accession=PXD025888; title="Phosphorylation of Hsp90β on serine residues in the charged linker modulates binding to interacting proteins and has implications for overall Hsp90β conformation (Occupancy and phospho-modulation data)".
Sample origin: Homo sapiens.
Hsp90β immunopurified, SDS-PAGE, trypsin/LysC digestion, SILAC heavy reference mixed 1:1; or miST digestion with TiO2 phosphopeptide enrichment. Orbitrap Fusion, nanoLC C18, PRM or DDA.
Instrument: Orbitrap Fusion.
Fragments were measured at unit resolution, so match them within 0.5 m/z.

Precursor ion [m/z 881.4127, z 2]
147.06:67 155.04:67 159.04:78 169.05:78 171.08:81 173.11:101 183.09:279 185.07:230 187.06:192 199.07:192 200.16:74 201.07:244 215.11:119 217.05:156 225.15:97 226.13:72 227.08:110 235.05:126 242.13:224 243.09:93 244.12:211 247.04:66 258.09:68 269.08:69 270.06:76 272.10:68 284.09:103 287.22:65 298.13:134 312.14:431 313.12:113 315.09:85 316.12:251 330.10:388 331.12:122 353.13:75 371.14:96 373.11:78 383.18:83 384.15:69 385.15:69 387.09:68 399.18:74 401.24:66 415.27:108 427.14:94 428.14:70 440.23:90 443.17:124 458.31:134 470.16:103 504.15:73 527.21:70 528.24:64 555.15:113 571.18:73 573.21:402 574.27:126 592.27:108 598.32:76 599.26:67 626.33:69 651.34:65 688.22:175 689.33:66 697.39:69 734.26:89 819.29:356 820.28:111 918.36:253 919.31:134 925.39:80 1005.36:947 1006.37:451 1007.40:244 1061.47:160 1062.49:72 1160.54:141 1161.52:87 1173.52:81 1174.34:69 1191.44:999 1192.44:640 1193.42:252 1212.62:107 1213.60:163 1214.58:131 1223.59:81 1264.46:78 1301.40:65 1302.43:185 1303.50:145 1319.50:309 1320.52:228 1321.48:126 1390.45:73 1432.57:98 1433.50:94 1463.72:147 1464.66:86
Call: ISELQWSVMDQEMR[+10.0083]
Confidence: very high, 99%
Modified residues: a heavy SILAC label on R14
Molecular formula: C68[13C]6H118N16[15N]4O25S2
Error: +0.4 ppm
Explained intensity: 53%
Bonds covered: 11 of 13
Protein match: Mitotic spindle assembly checkpoint protein MAD1 (MAD1L1, Q9Y6D9)
Location: 166-179
Protein's organism: Homo sapiens
Precursor neutral mass: 1760.811 Da
Peak identities: 185.07 (y1) | 316.12 (y2) | 573.21 (y4) | 688.22 (y5) | 819.29 (y6) | 918.36 (y7) | 1005.36 (y8) | 1191.44 (y9) | 1319.50 (y10) | 1432.57 (y11) | 201.07 (b2) | 330.10 (b3) | 443.17 (b4) | 571.18 (b5) | 298.13 (y2-18) | 427.14 (y3-18) | 651.34 (y10-18^2) | 183.09 (b2-18) | 312.14 (b3-18) | 925.39 (b8-18) | 173.11 (a2) | 415.27 (a4) | 159.04 (immonium W) | 574.27 (y4 isotope) | 689.33 (y5 isotope) | 820.28 (y6 isotope) | 919.31 (y7 isotope) | 1006.37 (y8 isotope) | 1192.44 (y9 isotope) | 1320.52 (y10 isotope) | 1433.50 (y11 isotope)